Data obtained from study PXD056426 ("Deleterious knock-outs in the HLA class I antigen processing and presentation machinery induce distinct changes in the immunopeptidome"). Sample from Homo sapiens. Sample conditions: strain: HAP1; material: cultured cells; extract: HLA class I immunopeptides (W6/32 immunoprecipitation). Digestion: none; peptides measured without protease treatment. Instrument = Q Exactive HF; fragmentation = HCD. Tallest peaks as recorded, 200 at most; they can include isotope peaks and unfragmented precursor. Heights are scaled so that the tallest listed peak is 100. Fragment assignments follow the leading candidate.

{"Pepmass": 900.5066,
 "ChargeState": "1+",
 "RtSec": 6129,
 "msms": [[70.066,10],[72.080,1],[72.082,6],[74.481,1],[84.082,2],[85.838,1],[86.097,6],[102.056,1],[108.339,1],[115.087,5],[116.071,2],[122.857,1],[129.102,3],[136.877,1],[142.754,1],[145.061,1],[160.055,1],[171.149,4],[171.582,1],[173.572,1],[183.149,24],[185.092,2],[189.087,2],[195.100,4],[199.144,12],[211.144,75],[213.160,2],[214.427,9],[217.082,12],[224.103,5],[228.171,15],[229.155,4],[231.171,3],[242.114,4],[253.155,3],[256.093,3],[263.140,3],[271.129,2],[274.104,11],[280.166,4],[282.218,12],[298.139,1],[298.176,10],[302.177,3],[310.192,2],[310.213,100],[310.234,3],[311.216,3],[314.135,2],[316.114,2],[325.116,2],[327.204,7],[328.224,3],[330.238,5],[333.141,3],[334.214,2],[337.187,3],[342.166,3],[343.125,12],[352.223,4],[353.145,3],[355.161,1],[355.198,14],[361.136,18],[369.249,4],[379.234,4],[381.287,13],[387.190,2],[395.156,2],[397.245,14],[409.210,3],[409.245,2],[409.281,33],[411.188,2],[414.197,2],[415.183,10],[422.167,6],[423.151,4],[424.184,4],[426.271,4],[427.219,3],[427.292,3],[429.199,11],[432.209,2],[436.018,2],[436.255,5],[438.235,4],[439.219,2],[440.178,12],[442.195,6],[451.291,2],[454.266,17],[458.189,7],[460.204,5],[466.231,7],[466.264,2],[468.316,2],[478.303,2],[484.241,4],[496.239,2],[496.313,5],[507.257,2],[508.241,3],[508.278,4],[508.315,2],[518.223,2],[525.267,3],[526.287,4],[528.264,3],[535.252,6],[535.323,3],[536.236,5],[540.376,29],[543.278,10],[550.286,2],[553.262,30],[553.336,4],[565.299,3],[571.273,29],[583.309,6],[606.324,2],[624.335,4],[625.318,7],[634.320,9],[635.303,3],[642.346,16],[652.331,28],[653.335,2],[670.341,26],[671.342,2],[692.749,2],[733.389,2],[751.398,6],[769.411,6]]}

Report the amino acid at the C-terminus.
L/I (leucine or isoleucine).

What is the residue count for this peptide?
Its length is 9 residues.

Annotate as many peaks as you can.
231.171 y2+ +VL, 330.238 y3+ +V, 540.376 y5+ +PL, 217.082 b2+ +SE, 274.104 b3+ +G, 361.136 b4+ +S, 458.189 b5+ +P, 571.273 b6+ +L, 670.341 b7+ +V, 769.411 b8+ +V, 213.160 y2-H2O+, 343.125 b4-H2O+, 440.178 b5-H2O+, 553.262 b6-H2O+, 652.331 b7-H2O+, 751.398 b8-H2O+, 189.087 a2+, 333.141 a4+, 543.278 a6+, 642.346 a7+, 224.103 internal-GSP-H2O, 242.114 internal-GSP, 280.166 internal-SPL-H2O, 298.176 internal-SPL, 310.213 internal-PLV, 355.198 internal-GSPL, 397.245 internal-SPLV, 409.281 internal-PLVV, 70.066 immonium P, 72.082 immonium V, 86.097 immonium L/I, 102.056 immonium E, 311.216 internal-PLV isotope, 653.335 b7-H2O+ isotope, 671.342 b7+ isotope

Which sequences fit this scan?
SEGSPLVVL (prob. 99%)

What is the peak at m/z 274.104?
That's b3+ at m/z 274.104, in other words the first 3 residues (SEG), charge 1+.